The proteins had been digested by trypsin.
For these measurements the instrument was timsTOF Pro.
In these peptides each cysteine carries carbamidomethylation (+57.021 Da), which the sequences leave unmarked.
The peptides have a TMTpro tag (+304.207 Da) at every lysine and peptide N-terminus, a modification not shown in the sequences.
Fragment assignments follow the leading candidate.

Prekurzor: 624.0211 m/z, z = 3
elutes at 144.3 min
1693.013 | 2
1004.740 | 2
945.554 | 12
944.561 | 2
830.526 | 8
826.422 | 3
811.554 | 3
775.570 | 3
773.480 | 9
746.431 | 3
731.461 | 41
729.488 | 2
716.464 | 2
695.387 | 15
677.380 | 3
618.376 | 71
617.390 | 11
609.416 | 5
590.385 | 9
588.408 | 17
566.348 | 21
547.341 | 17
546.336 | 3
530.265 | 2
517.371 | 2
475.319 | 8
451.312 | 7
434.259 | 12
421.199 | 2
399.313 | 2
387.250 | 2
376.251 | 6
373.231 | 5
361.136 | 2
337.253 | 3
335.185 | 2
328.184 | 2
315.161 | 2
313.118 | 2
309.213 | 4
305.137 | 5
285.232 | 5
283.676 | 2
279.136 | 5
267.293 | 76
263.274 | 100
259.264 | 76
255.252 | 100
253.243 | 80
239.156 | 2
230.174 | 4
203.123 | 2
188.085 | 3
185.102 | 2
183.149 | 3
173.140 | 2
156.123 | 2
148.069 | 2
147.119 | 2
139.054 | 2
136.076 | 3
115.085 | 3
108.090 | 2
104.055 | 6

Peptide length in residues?
A total of 11 residues.

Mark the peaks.
451.312 (y_1), 566.348 (y_2), 283.676 (y_2²⁺), 695.387 (y_3), 826.422 (y_4), 434.259 (b_1), 547.341 (b_2), 618.376 (b_3), 731.461 (b_4), 830.526 (b_5), 945.554 (b_6), 677.380 (y_3-H2O), 590.385 (a_3), 328.184 (internal LVD), 104.055 (M immonium)

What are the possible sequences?
ELALVDVMEDK
Probability: 0.99

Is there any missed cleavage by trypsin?
None.

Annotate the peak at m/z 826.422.
The peak at m/z 826.422 comes from y_4, that is, the last 4 residues (MEDK), charge 1+.

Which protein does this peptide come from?
L-lactate dehydrogenase (I79_017480, G3I255), residues 76 to 86 (not unique: other genes encoding it, 9).

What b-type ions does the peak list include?
b1, b2, b3, b4, b5 and b6.